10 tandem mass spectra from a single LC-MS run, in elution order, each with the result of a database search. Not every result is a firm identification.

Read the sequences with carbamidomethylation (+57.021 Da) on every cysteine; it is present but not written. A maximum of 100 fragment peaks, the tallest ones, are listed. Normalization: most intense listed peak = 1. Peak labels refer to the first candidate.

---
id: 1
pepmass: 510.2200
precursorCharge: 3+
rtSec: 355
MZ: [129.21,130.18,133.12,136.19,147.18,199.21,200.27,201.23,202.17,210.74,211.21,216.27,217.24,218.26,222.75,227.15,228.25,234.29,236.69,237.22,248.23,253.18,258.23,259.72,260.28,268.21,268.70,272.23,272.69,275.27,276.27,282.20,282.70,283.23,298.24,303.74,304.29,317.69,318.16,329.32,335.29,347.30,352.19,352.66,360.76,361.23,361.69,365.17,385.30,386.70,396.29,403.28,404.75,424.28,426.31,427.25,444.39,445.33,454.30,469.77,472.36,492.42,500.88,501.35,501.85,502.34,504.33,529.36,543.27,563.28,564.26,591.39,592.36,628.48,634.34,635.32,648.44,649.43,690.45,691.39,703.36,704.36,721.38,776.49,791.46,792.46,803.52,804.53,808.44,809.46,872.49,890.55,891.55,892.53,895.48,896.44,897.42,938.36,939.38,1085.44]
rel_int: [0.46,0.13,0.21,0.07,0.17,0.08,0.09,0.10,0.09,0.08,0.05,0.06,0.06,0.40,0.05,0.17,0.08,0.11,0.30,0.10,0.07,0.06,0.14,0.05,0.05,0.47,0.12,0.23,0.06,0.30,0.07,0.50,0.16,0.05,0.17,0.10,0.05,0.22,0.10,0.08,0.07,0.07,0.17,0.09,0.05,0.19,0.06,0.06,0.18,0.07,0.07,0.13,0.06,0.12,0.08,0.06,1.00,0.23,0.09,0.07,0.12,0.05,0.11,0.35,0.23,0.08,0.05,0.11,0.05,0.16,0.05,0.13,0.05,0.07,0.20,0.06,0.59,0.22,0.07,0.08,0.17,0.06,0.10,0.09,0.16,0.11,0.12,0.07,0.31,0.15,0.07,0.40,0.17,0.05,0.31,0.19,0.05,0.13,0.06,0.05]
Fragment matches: {"y4": 444.39, "y6": 648.44, "b4(2+)": 282.20, "y1-H2O": 129.21, "y2": 218.26, "y8": 895.48, "y7": 808.44, "b2": 275.27, "y4 iso1": 445.33, "b5(2+)": 317.69, "y6 iso1": 649.43, "b5": 634.34, "b6(2+)": 361.23, "y8 iso1": 896.44, "b3-H2O": 385.30, "b6-H2O(2+)": 352.19, "b6-H2O": 703.36, "y1": 147.18, "b4": 563.28, "y7-NH3": 791.46, "y7 iso1": 809.46, "y5": 591.39, "b8": 938.36, "b3": 403.28, "b6": 721.38, "y2-NH3": 201.23, "y2-H2O": 200.27, "y4-H2O": 426.31, "b8(2+)": 469.77, "y3": 347.30, "b8 iso1": 939.38, "b5 iso1": 635.32, "y7(2+)": 404.75, "y5 iso1": 592.36, "b9(2+)": 543.27, "b9": 1085.44, "b4 iso1": 564.26, "y4(2+)": 222.75}
ID: HHQCASCGFPEAK
Reliability: 99%
Modifications: only the fixed ones | Bond coverage: 11 of 12 | Protein match: Large ribosomal subunit protein eL37 (rpl37e, A9A2Y8) | Organism: Nitrosopumilus maritimus | Order taken from the database: none

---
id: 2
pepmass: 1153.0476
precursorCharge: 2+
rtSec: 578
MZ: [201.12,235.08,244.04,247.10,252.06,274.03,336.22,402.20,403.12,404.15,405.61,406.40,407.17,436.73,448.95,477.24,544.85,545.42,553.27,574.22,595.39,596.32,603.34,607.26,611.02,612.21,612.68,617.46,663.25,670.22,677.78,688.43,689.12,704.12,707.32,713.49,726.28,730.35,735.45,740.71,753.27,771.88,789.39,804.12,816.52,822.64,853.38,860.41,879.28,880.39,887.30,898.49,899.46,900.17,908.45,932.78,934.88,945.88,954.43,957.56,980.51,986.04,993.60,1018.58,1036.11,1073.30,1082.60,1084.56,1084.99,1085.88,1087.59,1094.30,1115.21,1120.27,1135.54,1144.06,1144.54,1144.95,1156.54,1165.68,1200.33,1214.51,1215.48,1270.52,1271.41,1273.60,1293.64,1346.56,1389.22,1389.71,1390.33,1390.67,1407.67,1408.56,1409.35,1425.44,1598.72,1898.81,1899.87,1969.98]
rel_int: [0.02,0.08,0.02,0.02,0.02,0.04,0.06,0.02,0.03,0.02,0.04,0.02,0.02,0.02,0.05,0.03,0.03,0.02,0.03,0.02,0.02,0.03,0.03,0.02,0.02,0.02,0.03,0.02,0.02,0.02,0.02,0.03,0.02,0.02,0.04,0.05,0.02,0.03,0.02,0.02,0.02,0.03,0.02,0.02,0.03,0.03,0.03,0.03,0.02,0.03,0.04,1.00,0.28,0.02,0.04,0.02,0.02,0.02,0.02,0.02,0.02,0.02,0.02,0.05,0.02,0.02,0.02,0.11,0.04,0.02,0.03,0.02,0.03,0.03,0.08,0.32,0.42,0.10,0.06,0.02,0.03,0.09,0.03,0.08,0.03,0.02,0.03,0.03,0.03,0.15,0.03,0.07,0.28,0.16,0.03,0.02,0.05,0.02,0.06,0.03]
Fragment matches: {"y9": 898.49, "p-H2O(2+)": 1144.06, "y9 iso1": 899.46, "b14": 1407.67, "b14 iso1": 1408.56, "b14-H2O": 1389.71, "y22(2+)": 1084.56, "y12": 1214.51, "b2": 235.08, "b3": 336.22, "y16": 1598.72, "b9-H2O": 887.30, "b7": 707.32, "y6": 603.34, "y20": 1969.98, "y12 iso1": 1215.48, "b8-NH3": 789.39, "b6-H2O": 574.22}
ID: HPTAGQDVVADSNDPPTGQGVSR
Reliability: 99%
Modifications: none | Bond coverage: 7 of 22 | Protein match: Large ribosomal subunit protein uL4 (rpl4, A9A5J3) | Organism: Nitrosopumilus maritimus | Order taken from the database: A4-D7, V8-D11, S12-D14, P15-T17, G18-R23

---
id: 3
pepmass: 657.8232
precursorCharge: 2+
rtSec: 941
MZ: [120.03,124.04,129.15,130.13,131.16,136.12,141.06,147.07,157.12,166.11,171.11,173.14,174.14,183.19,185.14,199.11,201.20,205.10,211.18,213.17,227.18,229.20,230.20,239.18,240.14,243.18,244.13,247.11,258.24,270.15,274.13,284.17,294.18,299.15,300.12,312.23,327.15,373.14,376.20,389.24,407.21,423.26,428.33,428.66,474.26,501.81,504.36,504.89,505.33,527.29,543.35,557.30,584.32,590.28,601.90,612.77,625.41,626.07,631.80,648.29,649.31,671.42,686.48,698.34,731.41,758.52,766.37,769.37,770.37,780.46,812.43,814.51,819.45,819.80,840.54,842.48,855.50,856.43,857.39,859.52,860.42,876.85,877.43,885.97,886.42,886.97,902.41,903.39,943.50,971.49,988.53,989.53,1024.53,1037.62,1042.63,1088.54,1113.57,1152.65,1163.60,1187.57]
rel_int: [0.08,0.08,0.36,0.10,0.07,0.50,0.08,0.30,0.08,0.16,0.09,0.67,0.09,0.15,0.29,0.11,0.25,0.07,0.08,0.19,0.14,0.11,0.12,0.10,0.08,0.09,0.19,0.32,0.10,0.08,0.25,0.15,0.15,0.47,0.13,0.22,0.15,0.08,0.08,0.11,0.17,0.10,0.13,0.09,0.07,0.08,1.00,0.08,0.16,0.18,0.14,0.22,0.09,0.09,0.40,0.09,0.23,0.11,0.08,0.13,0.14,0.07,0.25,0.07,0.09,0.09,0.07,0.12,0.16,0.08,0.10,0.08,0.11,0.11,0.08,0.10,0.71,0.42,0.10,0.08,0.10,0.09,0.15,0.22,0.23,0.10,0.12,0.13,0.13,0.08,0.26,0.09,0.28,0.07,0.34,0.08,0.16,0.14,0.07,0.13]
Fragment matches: {"y4": 504.36, "a2": 299.15, "y1-H2O": 129.15, "y1": 147.07, "y8": 988.53, "y3": 407.21, "b2": 327.15, "a3": 428.33, "y3-H2O": 389.24, "y7-NH3": 842.48, "y8 iso1": 989.53, "y6": 731.41, "b4": 584.32, "y7": 859.52, "y8-NH3": 971.49, "b5": 698.34}
ID: YYEQNIPPYK
Reliability: 99%
Modifications: none | Bond coverage: 7 of 9 | Protein match: Glycoside hydrolase family 42 N-terminal domain-containing protein (Nmar_1626, A9A644) | Organism: Nitrosopumilus maritimus | Order taken from the database: P8-Y9

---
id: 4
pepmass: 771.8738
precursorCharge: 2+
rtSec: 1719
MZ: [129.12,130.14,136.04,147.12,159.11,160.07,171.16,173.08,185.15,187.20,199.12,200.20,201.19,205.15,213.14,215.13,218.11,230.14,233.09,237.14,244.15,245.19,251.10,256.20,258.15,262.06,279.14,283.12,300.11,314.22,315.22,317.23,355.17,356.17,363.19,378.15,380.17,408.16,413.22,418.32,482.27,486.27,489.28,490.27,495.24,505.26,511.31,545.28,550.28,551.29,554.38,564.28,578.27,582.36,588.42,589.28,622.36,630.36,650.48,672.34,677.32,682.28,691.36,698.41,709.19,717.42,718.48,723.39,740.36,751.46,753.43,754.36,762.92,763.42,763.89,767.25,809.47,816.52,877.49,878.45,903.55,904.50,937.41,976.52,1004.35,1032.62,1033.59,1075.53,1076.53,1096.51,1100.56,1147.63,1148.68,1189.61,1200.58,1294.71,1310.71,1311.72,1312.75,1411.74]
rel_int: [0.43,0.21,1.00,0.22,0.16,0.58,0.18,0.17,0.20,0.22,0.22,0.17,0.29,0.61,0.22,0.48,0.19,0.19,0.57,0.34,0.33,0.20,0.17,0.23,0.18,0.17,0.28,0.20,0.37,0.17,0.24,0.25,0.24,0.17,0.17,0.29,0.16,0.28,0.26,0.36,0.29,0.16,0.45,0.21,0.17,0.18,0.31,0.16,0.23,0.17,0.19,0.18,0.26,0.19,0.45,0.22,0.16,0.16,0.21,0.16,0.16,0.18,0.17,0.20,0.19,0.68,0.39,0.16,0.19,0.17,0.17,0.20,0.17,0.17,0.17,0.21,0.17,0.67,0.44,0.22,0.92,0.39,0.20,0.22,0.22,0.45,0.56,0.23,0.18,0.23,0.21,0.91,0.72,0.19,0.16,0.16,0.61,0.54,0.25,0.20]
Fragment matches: {"imm(Y)": 136.04, "y9": 903.55, "y11": 1147.63, "y11 iso1": 1148.68, "y7": 717.42, "y8": 816.52, "y12": 1310.71, "a2": 205.15, "b2": 233.09, "y12 iso1": 1311.72, "b2-H2O": 215.13, "y6": 588.42, "y5": 489.28, "y10": 1032.62, "y1-H2O": 129.12, "y9 iso1": 904.50, "y7 iso1": 718.48, "y4": 418.32, "b4": 511.31, "b3-H2O": 378.15, "y2-NH3": 201.19, "y3": 317.23, "y1": 147.12, "y6 iso1": 589.28, "b8-H2O": 937.41, "y13": 1411.74, "y2": 218.11, "p-H2O(2+)": 762.92}
ID: MTYDESVEVATVAK
Reliability: 99%
Modifications: none | Bond coverage: 13 of 13 | Protein match: Proteasome endopeptidase complex (Nmar_1314, A9A2H1) | Organism: Nitrosopumilus maritimus | Order taken from the database: none

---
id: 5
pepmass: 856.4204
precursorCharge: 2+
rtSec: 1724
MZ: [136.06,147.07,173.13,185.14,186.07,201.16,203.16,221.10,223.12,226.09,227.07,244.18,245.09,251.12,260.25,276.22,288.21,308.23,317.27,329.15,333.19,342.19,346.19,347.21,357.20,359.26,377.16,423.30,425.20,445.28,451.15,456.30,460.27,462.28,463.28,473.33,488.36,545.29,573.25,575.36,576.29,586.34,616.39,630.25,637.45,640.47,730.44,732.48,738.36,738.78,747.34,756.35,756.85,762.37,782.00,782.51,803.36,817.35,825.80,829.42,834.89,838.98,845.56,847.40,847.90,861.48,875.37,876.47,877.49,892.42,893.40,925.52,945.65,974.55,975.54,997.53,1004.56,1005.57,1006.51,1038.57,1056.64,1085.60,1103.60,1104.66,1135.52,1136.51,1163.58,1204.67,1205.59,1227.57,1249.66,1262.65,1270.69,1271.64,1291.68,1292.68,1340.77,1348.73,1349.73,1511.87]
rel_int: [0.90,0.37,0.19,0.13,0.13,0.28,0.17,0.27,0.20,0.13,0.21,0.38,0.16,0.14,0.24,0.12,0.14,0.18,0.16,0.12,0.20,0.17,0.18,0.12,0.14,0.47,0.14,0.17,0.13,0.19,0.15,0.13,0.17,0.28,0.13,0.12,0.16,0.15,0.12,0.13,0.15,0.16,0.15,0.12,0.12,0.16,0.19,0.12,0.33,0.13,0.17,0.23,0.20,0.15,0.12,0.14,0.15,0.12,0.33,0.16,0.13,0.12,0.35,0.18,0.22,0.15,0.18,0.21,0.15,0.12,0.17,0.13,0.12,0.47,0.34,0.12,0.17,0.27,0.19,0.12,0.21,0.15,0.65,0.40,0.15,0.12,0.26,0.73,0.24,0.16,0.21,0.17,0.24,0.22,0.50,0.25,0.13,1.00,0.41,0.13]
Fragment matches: {"y12": 1348.73, "imm(Y)": 136.06, "y10": 1204.67, "y9": 1103.60, "y11": 1291.68, "y3": 359.26, "y8": 974.55, "y12 iso1": 1349.73, "y9 iso1": 1104.66, "y1": 147.07, "y7": 845.56, "y8 iso1": 975.54, "b7": 738.36, "b2": 201.16, "y11 iso1": 1292.68, "y10 iso1": 1205.59, "y2": 260.25, "y6": 730.44, "a2": 173.13, "p-H2O(2+)": 847.40, "b3-H2O": 346.19, "y7(2+)": 423.30, "y4": 488.36, "y9-H2O": 1085.60, "y13": 1511.87}
ID: LSYGSTEEDELEVIK
Reliability: 99%
Modifications: none | Bond coverage: 12 of 14 | Protein match: Helicase c2 (Nmar_0888, A9A273) | Organism: Nitrosopumilus maritimus | Order taken from the database: L1-S2, E10-L11

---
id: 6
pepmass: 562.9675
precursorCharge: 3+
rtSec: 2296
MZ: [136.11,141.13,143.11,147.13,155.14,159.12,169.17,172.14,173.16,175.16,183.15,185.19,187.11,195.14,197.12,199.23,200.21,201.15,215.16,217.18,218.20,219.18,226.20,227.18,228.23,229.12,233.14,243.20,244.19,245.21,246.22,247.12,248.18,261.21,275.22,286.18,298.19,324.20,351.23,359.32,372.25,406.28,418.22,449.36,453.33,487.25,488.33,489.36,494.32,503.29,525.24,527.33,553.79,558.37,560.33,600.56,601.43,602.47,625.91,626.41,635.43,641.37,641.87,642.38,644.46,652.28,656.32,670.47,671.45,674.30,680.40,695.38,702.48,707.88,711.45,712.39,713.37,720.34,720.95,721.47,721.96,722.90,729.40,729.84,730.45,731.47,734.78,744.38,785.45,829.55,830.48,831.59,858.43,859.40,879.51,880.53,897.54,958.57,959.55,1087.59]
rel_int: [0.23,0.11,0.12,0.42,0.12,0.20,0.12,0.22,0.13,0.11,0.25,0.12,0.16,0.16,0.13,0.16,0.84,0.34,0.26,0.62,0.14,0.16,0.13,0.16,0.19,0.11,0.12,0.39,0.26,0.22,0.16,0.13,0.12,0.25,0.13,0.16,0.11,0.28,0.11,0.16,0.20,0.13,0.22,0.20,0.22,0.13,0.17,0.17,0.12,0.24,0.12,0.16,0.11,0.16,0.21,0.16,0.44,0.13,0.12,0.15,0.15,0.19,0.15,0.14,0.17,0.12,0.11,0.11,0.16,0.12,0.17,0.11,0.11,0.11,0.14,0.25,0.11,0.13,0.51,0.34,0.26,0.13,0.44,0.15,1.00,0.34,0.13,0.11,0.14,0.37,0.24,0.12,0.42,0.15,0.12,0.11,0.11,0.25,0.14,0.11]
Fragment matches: {"y6": 730.45, "y5": 601.43, "b6": 729.40, "y1": 147.13, "b7": 858.43, "b2": 243.20, "y7": 829.55, "y6 iso1": 731.47, "b12(2+)": 721.47, "a2": 215.16, "y8": 958.57, "b4": 503.29, "y7 iso1": 830.48, "imm(Y)": 136.11, "y11(2+)": 641.37, "y2-H2O": 228.23, "y4": 488.33, "y2": 246.22, "y3": 359.32, "b10(2+)": 600.56, "b7 iso1": 859.40, "y8 iso1": 959.55, "b3": 406.28, "y5 iso1": 602.47, "y9": 1087.59}
ID: LEYPPEEVELEIVK
Reliability: 99%
Modifications: none | Bond coverage: 12 of 13 | Protein match: ATPase associated with various cellular activities AAA_5 (Nmar_1515, A9A4V7) | Organism: Nitrosopumilus maritimus | Order taken from the database: L1-E2

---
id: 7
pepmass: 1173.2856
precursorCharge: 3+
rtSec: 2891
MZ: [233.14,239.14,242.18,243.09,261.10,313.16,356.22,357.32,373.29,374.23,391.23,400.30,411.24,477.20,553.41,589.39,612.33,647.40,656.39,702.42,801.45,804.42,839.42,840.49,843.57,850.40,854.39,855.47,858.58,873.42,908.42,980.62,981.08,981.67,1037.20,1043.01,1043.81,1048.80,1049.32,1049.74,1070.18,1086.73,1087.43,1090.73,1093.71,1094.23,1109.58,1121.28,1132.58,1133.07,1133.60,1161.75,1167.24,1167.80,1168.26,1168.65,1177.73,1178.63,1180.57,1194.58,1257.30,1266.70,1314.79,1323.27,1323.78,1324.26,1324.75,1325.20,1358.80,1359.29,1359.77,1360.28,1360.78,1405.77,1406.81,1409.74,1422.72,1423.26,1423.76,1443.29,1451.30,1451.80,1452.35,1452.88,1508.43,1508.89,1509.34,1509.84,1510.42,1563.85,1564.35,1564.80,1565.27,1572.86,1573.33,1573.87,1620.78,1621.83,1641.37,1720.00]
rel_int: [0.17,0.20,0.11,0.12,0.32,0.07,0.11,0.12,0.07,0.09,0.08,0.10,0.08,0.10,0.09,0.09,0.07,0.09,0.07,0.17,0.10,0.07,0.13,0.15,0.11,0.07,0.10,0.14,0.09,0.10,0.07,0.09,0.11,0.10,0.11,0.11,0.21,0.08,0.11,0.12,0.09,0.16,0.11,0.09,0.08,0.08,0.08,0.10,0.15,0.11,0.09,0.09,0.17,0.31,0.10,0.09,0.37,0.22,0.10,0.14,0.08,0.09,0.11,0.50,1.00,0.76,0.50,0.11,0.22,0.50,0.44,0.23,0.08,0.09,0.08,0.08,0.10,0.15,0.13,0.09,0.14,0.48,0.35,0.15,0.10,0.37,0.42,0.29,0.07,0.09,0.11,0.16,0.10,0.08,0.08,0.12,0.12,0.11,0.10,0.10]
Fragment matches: {"y23(2+)": 1323.27, "b2": 261.10, "y24(2+)": 1358.80, "y2": 233.14, "y6": 702.42, "y25(2+)": 1423.26, "b8-NH3": 855.47, "y26(2+)": 1451.30, "y7": 839.42, "b2-H2O": 243.09, "b3-H2O": 356.22, "y18(2+)": 1037.20, "y10": 1180.57, "b8-H2O or y15(2+)": 854.39, "y27(2+)": 1508.43, "y4": 477.20, "b7": 801.45, "b3": 374.23, "y17(2+)": 980.62, "y28(3+)": 1048.80, "y19(2+)": 1093.71, "b6-NH3": 656.39, "y22(3+)": 850.40}
ID: EMIQNGQAPSQFILRPEVAQVILDHPKPFVD selected as M+1
Reliability: 90%
Modifications: none | Bond coverage: 16 of 30 | Order taken from the database: E1-M2, S10-F12, R15-V21, I22-D24, P26-K27, P28-F29, V30-D31

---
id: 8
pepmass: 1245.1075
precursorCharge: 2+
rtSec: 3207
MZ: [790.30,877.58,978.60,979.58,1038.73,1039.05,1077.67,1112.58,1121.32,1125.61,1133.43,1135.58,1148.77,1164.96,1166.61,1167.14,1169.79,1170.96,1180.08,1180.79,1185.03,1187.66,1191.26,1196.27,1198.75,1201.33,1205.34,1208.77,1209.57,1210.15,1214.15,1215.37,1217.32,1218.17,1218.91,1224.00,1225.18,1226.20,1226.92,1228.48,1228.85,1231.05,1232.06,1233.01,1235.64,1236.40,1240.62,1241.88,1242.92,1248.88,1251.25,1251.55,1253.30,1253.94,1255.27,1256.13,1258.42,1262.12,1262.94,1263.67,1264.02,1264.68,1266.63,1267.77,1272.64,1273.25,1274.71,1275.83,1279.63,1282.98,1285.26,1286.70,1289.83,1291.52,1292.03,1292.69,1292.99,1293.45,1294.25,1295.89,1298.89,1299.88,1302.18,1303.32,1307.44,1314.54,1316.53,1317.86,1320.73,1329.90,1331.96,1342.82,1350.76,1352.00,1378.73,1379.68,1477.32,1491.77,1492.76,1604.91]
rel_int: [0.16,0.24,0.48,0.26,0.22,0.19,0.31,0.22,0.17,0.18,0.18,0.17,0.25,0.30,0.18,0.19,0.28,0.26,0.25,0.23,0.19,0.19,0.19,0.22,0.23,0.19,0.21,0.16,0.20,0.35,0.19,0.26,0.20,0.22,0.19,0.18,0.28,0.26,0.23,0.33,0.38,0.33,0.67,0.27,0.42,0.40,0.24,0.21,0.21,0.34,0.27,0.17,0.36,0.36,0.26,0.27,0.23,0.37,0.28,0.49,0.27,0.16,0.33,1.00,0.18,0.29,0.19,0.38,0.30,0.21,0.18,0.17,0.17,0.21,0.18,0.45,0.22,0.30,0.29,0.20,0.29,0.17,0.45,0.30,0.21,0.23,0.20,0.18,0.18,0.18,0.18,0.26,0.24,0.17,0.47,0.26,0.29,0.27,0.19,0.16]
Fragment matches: {"y11": 1263.67, "y9": 978.60, "y12": 1378.73, "y10": 1077.67, "y13": 1491.77, "y12 iso1": 1379.68, "y9 iso1": 979.58, "y8": 877.58, "y13 iso1": 1492.76, "y7": 790.30, "y14": 1604.91}
ID: ADLNPSSAELLDWVTSGQIDAMR
Reliability: 90%
Modifications: none | Bond coverage: 8 of 22 | Protein match: Uncharacterized protein (Nmar_1538, A9A4Y0) | Organism: Nitrosopumilus maritimus | Order taken from the database: A1-E9, G17-R23

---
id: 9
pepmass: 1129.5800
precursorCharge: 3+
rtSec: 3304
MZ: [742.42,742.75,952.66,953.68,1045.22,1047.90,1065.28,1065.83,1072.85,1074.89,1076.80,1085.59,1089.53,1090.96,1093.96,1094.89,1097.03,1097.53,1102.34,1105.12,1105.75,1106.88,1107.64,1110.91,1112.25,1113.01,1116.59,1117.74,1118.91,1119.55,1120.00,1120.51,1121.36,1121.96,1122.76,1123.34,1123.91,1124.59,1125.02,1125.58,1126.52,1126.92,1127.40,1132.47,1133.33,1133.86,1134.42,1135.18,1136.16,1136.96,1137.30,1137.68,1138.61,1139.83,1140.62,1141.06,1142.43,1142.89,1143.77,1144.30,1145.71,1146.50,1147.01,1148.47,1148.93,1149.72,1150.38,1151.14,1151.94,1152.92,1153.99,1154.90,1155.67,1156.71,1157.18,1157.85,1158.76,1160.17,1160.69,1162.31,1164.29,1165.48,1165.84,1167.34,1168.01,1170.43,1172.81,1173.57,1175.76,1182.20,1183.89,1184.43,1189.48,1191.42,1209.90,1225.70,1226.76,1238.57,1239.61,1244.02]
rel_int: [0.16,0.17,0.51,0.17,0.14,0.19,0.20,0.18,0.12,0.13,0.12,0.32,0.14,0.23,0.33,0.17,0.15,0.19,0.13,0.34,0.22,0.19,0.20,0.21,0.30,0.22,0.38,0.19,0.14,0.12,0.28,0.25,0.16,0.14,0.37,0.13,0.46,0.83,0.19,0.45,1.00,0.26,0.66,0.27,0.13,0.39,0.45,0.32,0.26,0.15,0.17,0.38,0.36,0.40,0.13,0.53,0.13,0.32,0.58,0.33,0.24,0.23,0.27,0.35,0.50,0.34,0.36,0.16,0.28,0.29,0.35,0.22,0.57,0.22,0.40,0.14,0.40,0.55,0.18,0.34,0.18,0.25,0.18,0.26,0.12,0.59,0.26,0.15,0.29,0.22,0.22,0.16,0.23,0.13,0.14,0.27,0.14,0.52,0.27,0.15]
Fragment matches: {"b10": 1238.57, "y9": 952.66, "p-H2O(3+)": 1123.91, "y11": 1225.70, "b10 iso1": 1239.61, "y10": 1065.83, "y9 iso1": 953.68, "y7": 742.42, "y11 iso1": 1226.76}
ID: MEQEDHELLLPLVEEENICLPLPVNVVSK
Reliability: 60%

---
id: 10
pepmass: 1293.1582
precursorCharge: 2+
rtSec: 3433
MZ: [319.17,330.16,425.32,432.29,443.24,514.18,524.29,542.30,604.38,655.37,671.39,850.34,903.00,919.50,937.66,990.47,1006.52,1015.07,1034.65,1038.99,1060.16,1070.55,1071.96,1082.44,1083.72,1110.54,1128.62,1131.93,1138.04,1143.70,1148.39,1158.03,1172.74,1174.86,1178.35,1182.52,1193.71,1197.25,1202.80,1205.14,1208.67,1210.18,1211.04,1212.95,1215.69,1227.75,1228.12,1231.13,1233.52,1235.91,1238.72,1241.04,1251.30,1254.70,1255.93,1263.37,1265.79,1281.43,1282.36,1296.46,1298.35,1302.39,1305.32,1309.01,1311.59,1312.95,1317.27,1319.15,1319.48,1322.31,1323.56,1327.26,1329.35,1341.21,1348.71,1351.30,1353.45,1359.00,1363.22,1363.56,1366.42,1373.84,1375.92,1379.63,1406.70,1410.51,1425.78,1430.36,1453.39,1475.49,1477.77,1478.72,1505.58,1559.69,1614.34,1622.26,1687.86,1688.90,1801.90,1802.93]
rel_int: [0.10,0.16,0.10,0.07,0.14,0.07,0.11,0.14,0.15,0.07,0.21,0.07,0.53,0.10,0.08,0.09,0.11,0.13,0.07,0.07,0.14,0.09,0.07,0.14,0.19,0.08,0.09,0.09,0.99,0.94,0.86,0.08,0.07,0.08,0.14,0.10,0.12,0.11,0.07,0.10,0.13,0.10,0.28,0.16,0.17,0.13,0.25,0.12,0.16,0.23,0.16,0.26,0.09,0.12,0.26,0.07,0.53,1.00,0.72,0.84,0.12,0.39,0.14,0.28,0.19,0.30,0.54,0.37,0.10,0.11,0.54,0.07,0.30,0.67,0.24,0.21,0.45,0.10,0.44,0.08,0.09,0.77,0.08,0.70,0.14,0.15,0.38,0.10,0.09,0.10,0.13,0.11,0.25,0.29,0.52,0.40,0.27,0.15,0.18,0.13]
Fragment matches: {"y16": 1687.86, "b6": 671.39, "y17": 1801.90, "b3": 330.16, "y6": 604.38, "y16 iso1": 1688.90, "b4": 443.24, "y13": 1406.70, "b5": 542.30, "y14": 1477.77, "y17 iso1": 1802.93, "b5-H2O": 524.29, "y14 iso1": 1478.72, "y3": 319.17, "y9": 919.50, "b4-H2O": 425.32, "y21(2+)": 1128.62, "y10": 1034.65, "y20(2+)": 1071.96, "a5": 514.18, "y4": 432.29}
ID: EAELVEINPLAIMQDDSITALDGK
Reliability: 90%
Modifications: none | Bond coverage: 13 of 23 | Protein match: Succinate--CoA ligase (ADP-forming) (Nmar_1123, A9A4P1) | Organism: Nitrosopumilus maritimus | Order taken from the database: E1-E3, P9-L10, I12-Q14, D16-I18, T19-A20, D22-K24

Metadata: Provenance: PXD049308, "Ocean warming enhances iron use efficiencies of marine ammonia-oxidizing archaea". Organism of origin: Nitrosopumilus maritimus SCM1. Experimental condition: strain: SCM1; material: whole cells; medium: trace metal clean medium with 1 mM ammonia. The sample was digested using trypsin. Acquired on Orbitrap Fusion. The fragment scans are low resolution (about ±0.5 m/z).